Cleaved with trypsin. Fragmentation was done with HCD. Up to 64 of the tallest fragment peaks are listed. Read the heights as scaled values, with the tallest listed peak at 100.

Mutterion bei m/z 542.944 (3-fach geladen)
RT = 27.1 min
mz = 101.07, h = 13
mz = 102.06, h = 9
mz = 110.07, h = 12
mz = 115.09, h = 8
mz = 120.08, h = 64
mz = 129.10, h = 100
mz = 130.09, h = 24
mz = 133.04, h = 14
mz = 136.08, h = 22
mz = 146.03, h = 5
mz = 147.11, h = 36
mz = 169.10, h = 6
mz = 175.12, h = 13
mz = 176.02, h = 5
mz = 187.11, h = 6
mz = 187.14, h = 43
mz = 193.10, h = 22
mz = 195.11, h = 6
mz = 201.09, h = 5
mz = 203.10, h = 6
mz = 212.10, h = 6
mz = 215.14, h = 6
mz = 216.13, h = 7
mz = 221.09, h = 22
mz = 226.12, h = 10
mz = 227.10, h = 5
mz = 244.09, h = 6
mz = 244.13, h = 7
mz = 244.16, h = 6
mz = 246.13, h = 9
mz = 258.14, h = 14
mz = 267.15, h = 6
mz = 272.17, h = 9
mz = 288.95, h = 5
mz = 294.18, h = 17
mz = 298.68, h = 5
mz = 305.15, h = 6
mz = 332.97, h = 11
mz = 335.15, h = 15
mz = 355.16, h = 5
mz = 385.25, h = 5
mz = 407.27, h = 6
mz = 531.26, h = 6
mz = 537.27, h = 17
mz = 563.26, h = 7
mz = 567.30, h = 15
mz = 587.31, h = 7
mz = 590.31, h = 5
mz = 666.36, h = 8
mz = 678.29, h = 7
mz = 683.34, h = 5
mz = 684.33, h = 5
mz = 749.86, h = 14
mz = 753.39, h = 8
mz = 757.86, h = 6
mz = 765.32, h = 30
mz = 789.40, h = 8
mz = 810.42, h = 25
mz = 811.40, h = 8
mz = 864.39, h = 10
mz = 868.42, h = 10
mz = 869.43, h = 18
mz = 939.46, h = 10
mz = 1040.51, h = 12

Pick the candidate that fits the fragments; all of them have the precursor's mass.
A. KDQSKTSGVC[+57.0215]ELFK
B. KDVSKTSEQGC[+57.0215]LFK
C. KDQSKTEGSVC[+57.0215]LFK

The answer is C.

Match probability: 0.99
Identified fragments:
147.11: y1
294.18: y2
407.27: y3
567.30: y4
666.36: y5
753.39: y6
810.42: y7
939.46: y8
1040.51: y9
749.86: y13^2
244.13: b2
587.31: b5
129.10: y1-18
130.09: y1-17
683.34: y12-18^2
226.12: b2-18
227.10: b2-17
355.16: b3-17
216.13: a2
537.27: prec-17^3
101.07: imm Q
102.06: imm E
120.08: imm F
133.04: imm C(cam)